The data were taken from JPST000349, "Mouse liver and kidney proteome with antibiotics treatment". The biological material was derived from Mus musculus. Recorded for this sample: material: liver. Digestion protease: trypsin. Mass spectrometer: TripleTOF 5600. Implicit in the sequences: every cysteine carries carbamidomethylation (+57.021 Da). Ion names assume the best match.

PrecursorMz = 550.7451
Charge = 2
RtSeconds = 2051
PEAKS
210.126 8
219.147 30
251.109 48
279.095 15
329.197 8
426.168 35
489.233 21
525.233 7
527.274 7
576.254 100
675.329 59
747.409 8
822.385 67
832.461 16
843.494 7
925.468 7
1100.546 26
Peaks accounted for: {"279.095": "b2", "329.197": "y3", "426.168": "b3", "489.233": "y4", "525.233": "b4", "576.254": "y5", "675.329": "y6", "822.385": "y7"}
Peptide: DYFVSCPGR
Confidence: very strong
Residues whose order the peaks leave open: D1-Y2, P7-R9